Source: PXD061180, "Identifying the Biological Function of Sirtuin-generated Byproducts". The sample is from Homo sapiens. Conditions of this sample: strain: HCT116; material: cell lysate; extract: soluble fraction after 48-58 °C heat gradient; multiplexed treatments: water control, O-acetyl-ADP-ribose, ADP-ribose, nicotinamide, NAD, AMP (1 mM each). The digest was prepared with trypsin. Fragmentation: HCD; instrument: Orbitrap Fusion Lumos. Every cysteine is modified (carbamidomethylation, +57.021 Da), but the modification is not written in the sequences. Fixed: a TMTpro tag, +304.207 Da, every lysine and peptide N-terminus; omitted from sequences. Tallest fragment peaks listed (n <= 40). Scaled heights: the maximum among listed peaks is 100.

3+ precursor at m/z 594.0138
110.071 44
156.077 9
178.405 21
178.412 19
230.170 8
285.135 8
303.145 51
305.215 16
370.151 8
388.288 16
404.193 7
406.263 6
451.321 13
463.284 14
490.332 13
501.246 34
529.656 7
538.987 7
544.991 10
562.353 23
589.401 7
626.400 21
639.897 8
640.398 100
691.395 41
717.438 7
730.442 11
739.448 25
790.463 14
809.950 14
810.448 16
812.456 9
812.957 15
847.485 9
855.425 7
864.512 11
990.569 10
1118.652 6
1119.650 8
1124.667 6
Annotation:
- immonium H, 110.071
- y2-H2O, 285.135
- y2, 303.145
- whole tag, 305.215
- y3, 404.193
- b1, 406.263
- b2, 463.284
- internal GK, 490.332
- y4, 501.246
- b3, 562.353
- internal VGK, 589.401
- b7(2+), 640.398
- b4, 691.395
- b9-H2O(2+), 730.442
- b9(2+), 739.448
- b5, 790.463
- b6, 847.485
- y6, 990.569
Sequence: TGVEVGKPTHF (almost certain, 99%)
Formula: C69[13C]14H132N16[15N]4O22
Calculated monoisotopic mass: 1779.0176 Da
Precursor mass error: +1.1 ppm
Explained intensity: 64%
Bond coverage: 9 of 10
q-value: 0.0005
Organism: Homo sapiens
Specificity: one end was not made by the enzyme
Stretches of unproven order: H10-F11